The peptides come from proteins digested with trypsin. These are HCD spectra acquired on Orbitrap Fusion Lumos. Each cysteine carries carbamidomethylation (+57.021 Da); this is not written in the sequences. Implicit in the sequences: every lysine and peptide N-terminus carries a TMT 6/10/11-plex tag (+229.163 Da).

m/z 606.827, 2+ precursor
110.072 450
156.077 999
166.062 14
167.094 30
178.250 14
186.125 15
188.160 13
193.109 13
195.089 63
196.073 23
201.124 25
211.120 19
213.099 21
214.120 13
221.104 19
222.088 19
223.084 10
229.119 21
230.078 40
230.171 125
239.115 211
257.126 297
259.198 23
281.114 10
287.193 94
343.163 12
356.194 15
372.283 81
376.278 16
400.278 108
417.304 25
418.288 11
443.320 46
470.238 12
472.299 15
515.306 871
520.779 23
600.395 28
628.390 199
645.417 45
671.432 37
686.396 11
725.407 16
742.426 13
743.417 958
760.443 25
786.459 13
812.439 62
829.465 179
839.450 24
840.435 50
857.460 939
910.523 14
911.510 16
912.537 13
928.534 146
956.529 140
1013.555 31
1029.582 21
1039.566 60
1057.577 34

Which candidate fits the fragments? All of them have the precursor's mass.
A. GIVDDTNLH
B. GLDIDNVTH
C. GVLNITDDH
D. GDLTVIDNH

B, peptide GLDIDNVTH. Looking at matched b and y ions, we get 4 for A, 12 for B, 3 for C and 4 for D.

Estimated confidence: very high
Marked peaks: immonium H = 110.072 | y1+ = 156.077 | int(NV-CO) = 186.125 | int(VT) = 201.124 | int(NV) = 214.120 | int(LD) = 229.119 | int(DN) = 230.078 | whole tag = 230.171 | y2-H2O+ = 239.115 | y2+ = 257.126 | a1+ = 259.198 | b1+ = 287.193 | int(IDN) = 343.163 | y3+ = 356.194 | a2+ = 372.283 | b2+ = 400.278 | y4+ = 470.238 | b3+ = 515.306 | a4+ = 600.395 | b4+ = 628.390 | b5-H2O+ = 725.407 | b5+ = 743.417 | a6+ = 829.465 | b6-H2O+ = 839.450 | b6-NH3+ = 840.435 | b6+ = 857.460 | a7+ = 928.534 | b7+ = 956.529 | a8+ = 1029.582 | b8-H2O+ = 1039.566 | b8+ = 1057.577